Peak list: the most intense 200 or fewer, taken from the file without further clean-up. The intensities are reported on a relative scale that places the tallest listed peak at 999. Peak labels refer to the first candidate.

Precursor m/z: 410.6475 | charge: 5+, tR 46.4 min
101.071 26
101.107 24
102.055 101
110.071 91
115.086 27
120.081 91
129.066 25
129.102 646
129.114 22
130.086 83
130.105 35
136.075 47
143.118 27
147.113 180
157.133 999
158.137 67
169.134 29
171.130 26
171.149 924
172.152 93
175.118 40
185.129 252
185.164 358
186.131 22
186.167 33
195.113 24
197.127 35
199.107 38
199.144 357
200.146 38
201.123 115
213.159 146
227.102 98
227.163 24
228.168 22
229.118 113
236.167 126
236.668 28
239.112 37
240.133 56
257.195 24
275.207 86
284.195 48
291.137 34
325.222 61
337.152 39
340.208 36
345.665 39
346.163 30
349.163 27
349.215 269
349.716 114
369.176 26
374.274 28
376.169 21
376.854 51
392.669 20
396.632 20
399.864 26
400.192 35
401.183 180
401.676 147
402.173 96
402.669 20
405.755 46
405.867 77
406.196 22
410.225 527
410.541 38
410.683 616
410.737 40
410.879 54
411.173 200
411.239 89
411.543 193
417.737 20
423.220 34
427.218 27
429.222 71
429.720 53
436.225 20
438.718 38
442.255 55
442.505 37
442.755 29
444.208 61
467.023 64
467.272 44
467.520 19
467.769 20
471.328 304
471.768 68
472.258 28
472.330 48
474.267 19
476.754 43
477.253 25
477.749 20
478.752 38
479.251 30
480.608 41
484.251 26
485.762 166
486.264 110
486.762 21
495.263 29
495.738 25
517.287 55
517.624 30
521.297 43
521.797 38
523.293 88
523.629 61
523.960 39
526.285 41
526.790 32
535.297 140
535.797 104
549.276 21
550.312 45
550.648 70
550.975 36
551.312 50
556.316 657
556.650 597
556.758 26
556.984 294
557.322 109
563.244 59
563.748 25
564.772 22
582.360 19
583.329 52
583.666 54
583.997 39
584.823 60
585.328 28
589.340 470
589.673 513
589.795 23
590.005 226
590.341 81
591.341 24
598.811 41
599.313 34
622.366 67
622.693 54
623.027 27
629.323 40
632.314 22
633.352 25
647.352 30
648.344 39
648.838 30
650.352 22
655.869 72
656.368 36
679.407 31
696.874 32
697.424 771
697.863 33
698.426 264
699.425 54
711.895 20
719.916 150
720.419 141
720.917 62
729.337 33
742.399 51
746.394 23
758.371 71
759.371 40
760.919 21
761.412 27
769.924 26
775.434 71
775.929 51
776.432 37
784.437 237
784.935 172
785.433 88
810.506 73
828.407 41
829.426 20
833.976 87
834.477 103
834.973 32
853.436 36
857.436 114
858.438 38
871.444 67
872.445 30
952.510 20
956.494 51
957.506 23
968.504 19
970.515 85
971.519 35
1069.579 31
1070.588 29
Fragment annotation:
101.107: imm K
102.055: imm E
129.102: y1-H2O
130.086: y1-NH3
130.105: y1-H2O iso1
147.113: y1
157.133: a2
158.137: a2 iso1
169.134: internal-PV-CO
171.149: internal-VV-CO
172.152: internal-VV-CO iso1
185.129: b2
185.164: internal-LV-CO
186.131: b2 iso1
186.167: internal-LV-CO iso1
197.127: internal-PV
199.107: internal-PE-CO
199.144: internal-VV
200.146: internal-VV iso1
201.123: internal-VE-CO
213.159: internal-LV
227.102: internal-PE
228.168: internal-VK
229.118: internal-VE
236.167: y4^2
236.668: y4^2 iso1
257.195: y2-H2O
275.207: y2
284.195: b3
325.222: internal-PVK
340.208: y6-H2O^2
349.215: y6^2
349.716: y6^2 iso1
374.274: y3
405.755: y7^2
423.220: internal-PEPV
471.328: y4
472.330: y4 iso1
523.293: y13^3
523.629: y13^3 iso1
523.960: y13^3 iso2
556.316: y14^3
556.650: y14^3 iso1
556.984: y14^3 iso2
557.322: y14^3 iso3
582.360: y5-H2O
589.340: y15^3
589.673: y15^3 iso1
590.005: y15^3 iso2
590.341: y15^3 iso3
622.366: y16^3
647.352: y11-NH3^2
655.869: y11^2
656.368: y11^2 iso1
679.407: y6-H2O
697.424: y6
698.426: y6 iso1
699.425: y6 iso2
719.916: y12^2
720.419: y12^2 iso1
720.917: y12^2 iso2
775.434: y13-H2O^2
775.929: y13-H2O^2 iso1
776.432: y13-H2O^2 iso2
784.437: y13^2
784.935: y13^2 iso1
785.433: y13^2 iso2
810.506: y7
833.976: y14^2
834.477: y14^2 iso1
834.973: y14^2 iso2
Top hit: ALVVVEKENEKIPEPVKK, fairly confident, 90%
Mods: none; Molecular formula: C93H161N23O28

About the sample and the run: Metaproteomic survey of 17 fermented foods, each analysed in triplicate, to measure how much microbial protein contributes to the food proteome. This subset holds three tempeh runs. Sample conditions: material: tempeh; extract: SDS lysate, S-Trap tryptic peptides. For digestion, trypsin was used. The fragmentation method was HCD, and the measurements were made on Orbitrap Exploris 480.